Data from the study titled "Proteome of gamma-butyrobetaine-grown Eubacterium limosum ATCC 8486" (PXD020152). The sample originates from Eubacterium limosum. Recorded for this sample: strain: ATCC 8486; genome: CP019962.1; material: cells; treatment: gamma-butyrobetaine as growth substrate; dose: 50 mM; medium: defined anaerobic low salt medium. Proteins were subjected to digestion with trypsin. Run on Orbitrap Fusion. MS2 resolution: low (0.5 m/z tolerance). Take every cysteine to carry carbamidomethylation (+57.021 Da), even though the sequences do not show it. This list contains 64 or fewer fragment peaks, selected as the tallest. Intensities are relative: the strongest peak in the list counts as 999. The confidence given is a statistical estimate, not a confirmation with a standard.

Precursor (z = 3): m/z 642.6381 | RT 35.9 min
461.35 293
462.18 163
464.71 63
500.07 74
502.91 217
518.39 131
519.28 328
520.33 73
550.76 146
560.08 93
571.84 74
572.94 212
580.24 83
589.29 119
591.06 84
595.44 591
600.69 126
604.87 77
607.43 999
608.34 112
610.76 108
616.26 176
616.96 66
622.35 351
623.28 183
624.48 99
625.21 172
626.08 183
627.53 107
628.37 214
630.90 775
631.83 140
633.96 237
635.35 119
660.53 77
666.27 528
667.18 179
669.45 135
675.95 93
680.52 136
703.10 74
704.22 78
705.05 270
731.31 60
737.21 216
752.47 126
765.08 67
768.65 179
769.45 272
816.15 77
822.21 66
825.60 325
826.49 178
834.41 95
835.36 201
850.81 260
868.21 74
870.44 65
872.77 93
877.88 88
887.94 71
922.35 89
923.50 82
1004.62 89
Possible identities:
* GIFAEASNTINAAFDDNR (prob. 90%)
Modified residues: none | Formula: C82H124N24O30 | Calculated monoisotopic mass: 1924.8915 Da | Intensity explained: 38% | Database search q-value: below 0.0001 | Measured neutral mass: 1924.892 Da
Labelled peaks: 502.91 b10++; 518.39 y9++ or b5; 519.28 y4; 520.33 y4 M+1; 589.29 b6; 595.44 b12++; 616.96 y11-H2O++; 626.08 y11++; 630.90 b13++; 666.27 y5; 667.18 y5 M+1; 669.45 y12++; 705.05 y13++; 737.21 y6; 769.45 y14++; 922.35 y8; 1004.62 b10